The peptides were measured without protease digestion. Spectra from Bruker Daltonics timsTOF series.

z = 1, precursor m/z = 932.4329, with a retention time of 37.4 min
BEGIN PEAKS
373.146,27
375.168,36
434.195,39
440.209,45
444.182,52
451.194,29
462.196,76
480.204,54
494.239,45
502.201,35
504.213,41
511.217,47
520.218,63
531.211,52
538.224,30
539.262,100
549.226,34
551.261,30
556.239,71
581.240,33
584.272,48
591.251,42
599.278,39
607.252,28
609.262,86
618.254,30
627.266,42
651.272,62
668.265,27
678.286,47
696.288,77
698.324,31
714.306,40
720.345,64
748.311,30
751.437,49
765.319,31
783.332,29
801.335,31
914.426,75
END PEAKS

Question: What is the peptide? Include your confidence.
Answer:
* FSFSSASSL	99%

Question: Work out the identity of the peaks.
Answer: [(451.194, "b4-H2O"), (538.224, "b5-H2O"), (551.261, "y6"), (556.239, "b5"), (599.278, "a6"), (609.262, "b6-H2O"), (627.266, "b6"), (696.288, "b7-H2O"), (698.324, "y7"), (714.306, "b7"), (783.332, "b8-H2O"), (801.335, "b8"), (914.426, "prec-H2O")]

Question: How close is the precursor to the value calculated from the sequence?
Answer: From the calculated m/z, 932.4360, an error of -3.3 ppm follows.

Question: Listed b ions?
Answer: b5, b6, b7 and b8.